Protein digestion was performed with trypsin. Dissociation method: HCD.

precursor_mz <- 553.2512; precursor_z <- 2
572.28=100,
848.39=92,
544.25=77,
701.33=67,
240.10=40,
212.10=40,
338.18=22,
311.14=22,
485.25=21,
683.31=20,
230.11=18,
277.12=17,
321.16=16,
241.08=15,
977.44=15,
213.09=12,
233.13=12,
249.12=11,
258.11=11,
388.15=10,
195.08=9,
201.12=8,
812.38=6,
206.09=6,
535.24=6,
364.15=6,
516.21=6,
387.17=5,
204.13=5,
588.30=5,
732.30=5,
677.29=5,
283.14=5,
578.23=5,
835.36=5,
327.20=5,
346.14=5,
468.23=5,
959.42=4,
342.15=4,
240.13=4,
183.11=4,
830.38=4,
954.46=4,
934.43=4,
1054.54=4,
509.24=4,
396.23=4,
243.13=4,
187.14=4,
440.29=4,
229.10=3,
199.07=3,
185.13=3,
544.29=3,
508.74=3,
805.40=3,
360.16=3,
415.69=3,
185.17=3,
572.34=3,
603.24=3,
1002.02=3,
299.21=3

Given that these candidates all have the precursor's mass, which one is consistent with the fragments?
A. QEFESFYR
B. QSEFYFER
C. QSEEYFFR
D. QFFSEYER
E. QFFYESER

Option A. Compare the matched b and y ions: 7 for A, 1 for B, 1 for C, 2 for D and 2 for E.

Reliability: 99%
Peak identities:
* 230.11 = a2
* 240.10 = b2-H2O
* 241.08 = b2-NH3
* 249.12 = EF-CO internal
* 258.11 = b2
* 277.12 = EF internal
* 321.16 = y2-NH3
* 338.18 = y2
* 346.14 = FES-H2O internal
* 364.15 = FES internal
* 387.17 = b3-H2O
* 388.15 = b3-NH3
* 415.69 = y6-H2O²⁺
* 468.23 = y3-NH3
* 485.25 = y3
* 516.21 = b4-H2O
* 544.25 = parent-H2O²⁺
* 572.28 = y4
* 603.24 = b5-H2O
* 683.31 = y5-H2O
* 701.33 = y5
* 830.38 = y6-H2O
* 848.39 = y6
* 959.42 = y7-H2O
* 977.44 = y7